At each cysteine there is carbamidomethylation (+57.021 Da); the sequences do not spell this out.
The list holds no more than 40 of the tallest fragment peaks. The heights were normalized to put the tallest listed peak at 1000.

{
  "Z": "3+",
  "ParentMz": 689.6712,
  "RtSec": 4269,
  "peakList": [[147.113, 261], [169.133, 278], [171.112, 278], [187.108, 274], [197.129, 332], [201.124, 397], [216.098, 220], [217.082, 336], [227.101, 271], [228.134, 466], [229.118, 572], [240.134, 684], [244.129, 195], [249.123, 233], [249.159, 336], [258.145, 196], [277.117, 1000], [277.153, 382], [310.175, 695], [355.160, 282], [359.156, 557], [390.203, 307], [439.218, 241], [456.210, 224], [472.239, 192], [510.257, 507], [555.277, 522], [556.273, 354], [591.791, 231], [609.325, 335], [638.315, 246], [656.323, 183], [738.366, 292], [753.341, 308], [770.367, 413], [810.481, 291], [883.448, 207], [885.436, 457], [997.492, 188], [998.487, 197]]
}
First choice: KDDPVTNLNNAFEVAEKY
Assignment confidence: high
Competing matches: none found
Mods: none; Elemental formula: C91H139N23O32; Matched intensity: 81%; Neutral mass: 2065.992 Da
Ions assigned:
- 277.117: internal FE
- 310.175: y2
- 240.134: internal EK-H2O
- 229.118: internal EV
- 359.156: b3
- 555.277: b5
- 510.257: y4
- 228.134: internal NL
- 885.436: y7
- 770.367: b7
- 201.124: internal VT
- 556.273: b10(2+)
- 609.325: y5
- 197.129: internal PV
- 753.341: b7-NH3
- 738.366: y6
- 169.133: internal PV-CO
- 171.112: internal VA
- 227.101: b2-NH3
- 638.315: b6-H2O
- 439.218: y3
- 249.123: internal FE-CO
- 591.791: b11(2+)
- 456.210: b4
- 216.098: internal TN
- 883.448: b8
- 998.487: b9+i
- 258.145: internal EK
- 244.129: b2
- 997.492: b9
- 656.323: b6

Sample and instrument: Sampled organism(s): Homo sapiens. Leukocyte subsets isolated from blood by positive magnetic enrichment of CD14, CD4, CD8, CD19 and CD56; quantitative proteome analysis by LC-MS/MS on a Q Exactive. Sample details: clinical group: rheumatoid arthritis; material: CD14+ monocytes; treatment: tocilizumab; time: 4 months; method: LC-MS/MS Q Exactive. Fragmentation = HCD.